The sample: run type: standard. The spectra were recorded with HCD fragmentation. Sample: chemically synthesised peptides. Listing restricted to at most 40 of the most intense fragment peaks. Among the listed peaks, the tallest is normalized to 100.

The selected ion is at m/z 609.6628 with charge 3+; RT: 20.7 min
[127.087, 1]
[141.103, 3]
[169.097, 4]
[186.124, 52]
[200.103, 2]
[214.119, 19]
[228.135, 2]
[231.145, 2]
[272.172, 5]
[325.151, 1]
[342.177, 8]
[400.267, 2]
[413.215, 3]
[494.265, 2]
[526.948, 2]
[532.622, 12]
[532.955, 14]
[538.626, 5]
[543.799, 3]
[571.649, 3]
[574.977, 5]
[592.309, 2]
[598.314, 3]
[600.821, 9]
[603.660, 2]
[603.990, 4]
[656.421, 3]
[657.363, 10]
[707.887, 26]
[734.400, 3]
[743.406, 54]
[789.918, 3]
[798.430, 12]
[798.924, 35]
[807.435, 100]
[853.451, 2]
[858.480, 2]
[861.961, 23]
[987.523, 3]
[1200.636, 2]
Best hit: NVQATLNVESDQKKPR - 0.99
PTMs: none
Molecular formula: C76H131N25O27
Mass error: +1.1 ppm
Bonds covered: 12 of 15
Ion assignments: 807.435 -> y14²⁺; 743.406 -> y13²⁺; 186.124 -> a2; 798.924 -> y14-NH3²⁺; 707.887 -> y12²⁺; 214.119 -> b2; 798.430 -> y14-H2O²⁺; 657.363 -> y11²⁺; 600.821 -> y10²⁺; 342.177 -> b3; 272.172 -> y2; 538.626 -> y14³⁺; 603.990 -> precursor-NH3³⁺; 987.523 -> y8; 571.649 -> y15³⁺; 734.400 -> y13-H2O²⁺; 543.799 -> y9²⁺; 413.215 -> b4; 656.421 -> y5; 858.480 -> y7; 400.267 -> y3; 603.660 -> precursor-H2O³⁺; 592.309 -> y10-NH3²⁺; 1200.636 -> y10; 494.265 -> y8²⁺; 200.103 -> int. QA; 228.135 -> int. VQ; 325.151 -> b3-NH3